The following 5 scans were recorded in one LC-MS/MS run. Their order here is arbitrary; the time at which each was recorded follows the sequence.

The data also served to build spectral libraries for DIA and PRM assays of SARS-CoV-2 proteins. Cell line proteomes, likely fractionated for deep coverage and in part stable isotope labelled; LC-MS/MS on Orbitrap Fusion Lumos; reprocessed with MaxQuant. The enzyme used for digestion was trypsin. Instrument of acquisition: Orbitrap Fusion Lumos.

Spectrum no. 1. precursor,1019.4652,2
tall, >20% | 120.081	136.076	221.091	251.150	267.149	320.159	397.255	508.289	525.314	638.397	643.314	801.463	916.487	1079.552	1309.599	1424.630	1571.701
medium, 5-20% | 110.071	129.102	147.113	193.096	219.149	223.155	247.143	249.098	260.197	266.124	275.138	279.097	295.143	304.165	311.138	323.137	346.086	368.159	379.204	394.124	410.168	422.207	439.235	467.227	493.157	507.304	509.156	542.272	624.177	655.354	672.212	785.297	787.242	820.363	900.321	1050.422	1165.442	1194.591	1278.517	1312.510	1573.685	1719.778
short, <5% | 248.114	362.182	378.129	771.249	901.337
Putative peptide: YGVFFDDDYDYLQHLK
Est. probability: 99%
Peak identities: 147.113 [y1] | 260.197 [y2] | 397.255 [y3] | 525.314 [y4] | 638.397 [y5] | 801.463 [y6] | 916.487 [y7] | 1079.552 [y8] | 1309.599 [y10] | 1424.630 [y11] | 1571.701 [y12] | 221.091 [b2] | 320.159 [b3] | 467.227 [b4] | 129.102 [y1-H2O] | 507.304 [y4-H2O] | 508.289 [y4-NH3] | 193.096 [a2] | 439.235 [a4] | 219.149 [internal VF-CO] | 223.155 [internal HL-CO] | 247.143 [internal VF] | 251.150 [internal HL] | 266.124 [internal QH] | 267.149 [internal FF-CO] | 279.097 [internal DY] | 295.143 [internal FF] | 304.165 [internal GVF] | 346.086 [internal DDD] | 378.129 [internal FDD] | 394.124 [internal DDY] | 410.168 [internal FFD] | 493.157 [internal FDDD] | 542.272 [internal YLQH] | 110.071 [imm(H)] | 120.081 [imm(F)] | 136.076 [imm(Y)]
Retention time: 14.0 min

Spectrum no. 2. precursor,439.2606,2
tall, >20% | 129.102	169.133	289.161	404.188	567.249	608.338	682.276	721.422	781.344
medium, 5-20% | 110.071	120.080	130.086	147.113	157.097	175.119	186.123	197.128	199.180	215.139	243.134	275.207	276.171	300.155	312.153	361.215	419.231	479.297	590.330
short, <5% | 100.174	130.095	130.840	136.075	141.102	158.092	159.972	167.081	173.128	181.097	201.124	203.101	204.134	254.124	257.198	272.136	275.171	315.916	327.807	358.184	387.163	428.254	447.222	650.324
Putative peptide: GVLEGFKK
Est. probability: 95%
Peak identities: 147.113 [y1] | 275.207 [y2] | 479.297 [y4] | 608.338 [y5] | 721.422 [y6] | 361.215 [y6++] | 157.097 [b2] | 130.086 [y1-NH3] | 257.198 [y2-H2O] | 590.330 [y5-H2O] | 129.102 [a2] | 300.155 [internal LEG] | 447.222 [internal LEGF] | 120.080 [imm(F)]
Retention time: 5.5 min

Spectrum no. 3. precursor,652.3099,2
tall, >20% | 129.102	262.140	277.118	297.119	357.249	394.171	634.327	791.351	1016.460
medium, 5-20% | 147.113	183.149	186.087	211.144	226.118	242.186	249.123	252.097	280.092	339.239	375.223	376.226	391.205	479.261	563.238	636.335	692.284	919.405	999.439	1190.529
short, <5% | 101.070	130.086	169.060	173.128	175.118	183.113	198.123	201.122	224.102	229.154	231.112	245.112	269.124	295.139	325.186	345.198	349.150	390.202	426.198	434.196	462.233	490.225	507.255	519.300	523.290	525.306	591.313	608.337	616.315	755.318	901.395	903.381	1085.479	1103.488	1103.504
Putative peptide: ISSPQVEEGDSR
Est. probability: 99%
Peak identities: 175.118 [y1] | 434.196 [y4] | 563.238 [y5] | 692.284 [y6] | 791.351 [y7] | 919.405 [y8] | 1016.460 [y9] | 1103.504 [y10] | 1190.529 [y11] | 201.122 [b2] | 901.395 [y8-H2O] | 999.439 [y9-NH3] | 1085.479 [y10-H2O] | 183.113 [b2-H2O] | 173.128 [a2] | 325.186 [internal PQV] | 101.070 [imm(Q)]
Retention time: 5.0 min

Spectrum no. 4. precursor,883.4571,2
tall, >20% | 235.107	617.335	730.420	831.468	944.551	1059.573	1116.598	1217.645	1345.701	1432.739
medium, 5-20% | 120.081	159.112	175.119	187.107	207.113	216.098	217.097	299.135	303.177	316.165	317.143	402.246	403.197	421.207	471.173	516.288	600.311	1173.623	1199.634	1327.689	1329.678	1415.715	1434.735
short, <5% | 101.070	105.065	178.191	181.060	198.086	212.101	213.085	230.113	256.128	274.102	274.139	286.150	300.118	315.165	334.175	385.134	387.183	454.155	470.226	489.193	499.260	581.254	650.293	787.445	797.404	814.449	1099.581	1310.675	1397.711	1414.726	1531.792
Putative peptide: FSVSQTGDLTITNVQR
Est. probability: 99%
Peak identities: 175.119 [y1] | 303.177 [y2] | 402.246 [y3] | 516.288 [y4] | 617.335 [y5] | 730.420 [y6] | 831.468 [y7] | 944.551 [y8] | 1059.573 [y9] | 1116.598 [y10] | 1217.645 [y11] | 1345.701 [y12] | 1432.739 [y13] | 1531.792 [y14] | 235.107 [b2] | 334.175 [b3] | 421.207 [b4] | 286.150 [y2-NH3] | 499.260 [y4-NH3] | 600.311 [y5-NH3] | 1099.581 [y10-NH3] | 1199.634 [y11-H2O] | 1327.689 [y12-H2O] | 1414.726 [y13-H2O] | 1415.715 [y13-NH3] | 217.097 [b2-H2O] | 316.165 [b3-H2O] | 403.197 [b4-H2O] | 207.113 [a2] | 159.112 [internal SV-CO] | 187.107 [internal SV] | 198.086 [internal SQ-H2O] | 212.101 [internal QT-H2O] | 216.098 [internal SQ] | 230.113 [internal QT] | 256.128 [internal SVS-H2O] | 274.102 [internal TGD] | 274.139 [internal SVS] | 299.135 [internal SQT-H2O] | 315.165 [internal VSQ] | 317.143 [internal SQT] | 387.183 [internal TGDL] | 101.070 [imm(Q)] | 120.081 [imm(F)]
Retention time: 11.0 min

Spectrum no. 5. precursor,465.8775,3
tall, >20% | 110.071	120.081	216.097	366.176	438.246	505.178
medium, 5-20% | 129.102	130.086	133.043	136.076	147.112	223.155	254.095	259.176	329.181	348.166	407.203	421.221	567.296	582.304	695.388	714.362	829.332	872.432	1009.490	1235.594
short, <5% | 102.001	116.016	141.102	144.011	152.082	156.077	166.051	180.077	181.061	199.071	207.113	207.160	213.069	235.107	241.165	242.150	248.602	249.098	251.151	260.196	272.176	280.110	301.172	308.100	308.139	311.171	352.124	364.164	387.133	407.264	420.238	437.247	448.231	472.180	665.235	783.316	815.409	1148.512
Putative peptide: C(cam)PEHGTFC(cam)FLK
Est. probability: 99%
Peak identities: 147.112 [y1] | 260.196 [y2] | 407.264 [y3] | 567.296 [y4] | 714.362 [y5] | 815.409 [y6] | 872.432 [y7] | 1009.490 [y8] | 1235.594 [y10] | 387.133 [b3] | 829.332 [b7] | 129.102 [y1-H2O] | 130.086 [y1-NH3] | 133.043 [a1] | 110.071 [imm(H)] | 120.081 [imm(F)]
Retention time: 8.1 min